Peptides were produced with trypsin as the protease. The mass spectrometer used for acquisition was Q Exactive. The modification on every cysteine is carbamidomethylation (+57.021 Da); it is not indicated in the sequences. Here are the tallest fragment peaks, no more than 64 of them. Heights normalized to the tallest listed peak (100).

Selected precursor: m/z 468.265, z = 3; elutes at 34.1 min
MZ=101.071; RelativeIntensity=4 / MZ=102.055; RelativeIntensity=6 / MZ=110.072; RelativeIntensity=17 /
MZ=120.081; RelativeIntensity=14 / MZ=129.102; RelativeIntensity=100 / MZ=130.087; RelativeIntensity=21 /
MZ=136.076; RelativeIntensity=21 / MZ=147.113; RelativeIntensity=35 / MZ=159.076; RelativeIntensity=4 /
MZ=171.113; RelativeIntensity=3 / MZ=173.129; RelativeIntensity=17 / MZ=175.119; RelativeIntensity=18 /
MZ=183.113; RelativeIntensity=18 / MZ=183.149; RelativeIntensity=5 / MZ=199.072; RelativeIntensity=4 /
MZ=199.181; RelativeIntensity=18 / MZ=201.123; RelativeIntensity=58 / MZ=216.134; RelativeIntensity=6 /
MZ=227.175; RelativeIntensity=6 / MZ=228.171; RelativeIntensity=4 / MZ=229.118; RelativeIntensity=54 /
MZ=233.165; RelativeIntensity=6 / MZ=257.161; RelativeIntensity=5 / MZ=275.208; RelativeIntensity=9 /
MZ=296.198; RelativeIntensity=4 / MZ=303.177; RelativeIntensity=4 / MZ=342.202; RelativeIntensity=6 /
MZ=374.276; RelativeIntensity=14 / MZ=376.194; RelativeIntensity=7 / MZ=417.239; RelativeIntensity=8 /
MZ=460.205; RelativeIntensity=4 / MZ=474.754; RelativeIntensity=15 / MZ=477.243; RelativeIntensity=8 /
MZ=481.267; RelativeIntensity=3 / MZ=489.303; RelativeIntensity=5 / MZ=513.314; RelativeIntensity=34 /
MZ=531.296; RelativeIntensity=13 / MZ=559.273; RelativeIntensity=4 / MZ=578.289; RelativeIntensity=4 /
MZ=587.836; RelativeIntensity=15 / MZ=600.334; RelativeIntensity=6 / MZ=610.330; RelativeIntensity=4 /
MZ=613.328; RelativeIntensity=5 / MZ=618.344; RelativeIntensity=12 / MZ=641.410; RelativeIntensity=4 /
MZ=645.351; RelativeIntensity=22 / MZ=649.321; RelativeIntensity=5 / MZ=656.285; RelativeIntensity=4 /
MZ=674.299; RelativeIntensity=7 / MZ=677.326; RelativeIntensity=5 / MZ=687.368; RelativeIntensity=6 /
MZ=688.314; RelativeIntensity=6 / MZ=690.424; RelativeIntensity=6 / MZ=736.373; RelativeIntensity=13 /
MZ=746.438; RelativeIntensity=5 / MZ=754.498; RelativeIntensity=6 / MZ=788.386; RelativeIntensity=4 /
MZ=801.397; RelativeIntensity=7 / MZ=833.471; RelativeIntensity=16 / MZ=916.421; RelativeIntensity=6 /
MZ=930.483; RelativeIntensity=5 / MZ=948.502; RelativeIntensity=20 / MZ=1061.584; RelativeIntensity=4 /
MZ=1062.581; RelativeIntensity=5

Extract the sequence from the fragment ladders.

Given a precursor m/z of 468.265 and a charge of 3+, the neutral mass equals 1401.773 Da.

Starting from water plus a proton (19.018), the y series reads from the C-terminus:
y1 147.113: +128.095 = K
y2 275.208: +128.095 = K
y3 374.276: +99.068 = V
y4 489.303: +115.027 = D
y5 618.344: +129.041 = E
y6 746.438: +128.094 = K
y7 833.471: +87.033 = S
y8 948.502: +115.031 = D
y9 1061.584: +113.082 = L/I
What is left from the last y ion to MH+: 341.20 = a gap (residues unknown)

b ions, from the N-terminus, starting at a proton (1.007):
b2 229.118: +228.111 = a gap that may be D + L/I, or E + V, or M + P (this step gives no order)
b3 342.202: +113.084 = L/I

These singly charged ions give only part of the sequence: [gap 228.111]LLDSKEDVKK. Leu and Ile weigh the same, so both are written L.

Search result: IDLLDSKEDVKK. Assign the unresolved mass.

ID accounts for the 228.111 gap (calc. 228.111).
Its calculated mass is 1401.772 Da, and the precursor gives 1401.773.

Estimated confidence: very strong
Identified fragments: 129.102 = y1-H2O; 201.123 = a2; 229.118 = b2; 147.113 = y1; 645.351 = y11++; 130.087 = y1-NH3; 948.502 = y8; 199.181 = LL-CO internal; 833.471 = y7; 474.754 = y8++; 587.836 = y10++; 374.276 = y3; 531.296 = y9++; 618.344 = y5; 275.208 = y2; 417.239 = y7++; 342.202 = b3; 216.134 = SK internal; 102.055 = immonium E; 600.334 = y5-H2O; 227.175 = LL internal; 1062.581 = y9 isotope; 746.438 = y6; 930.483 = y8-H2O; 489.303 = y4; 228.171 = VK internal; 1061.584 = y9; 460.205 = DSKE internal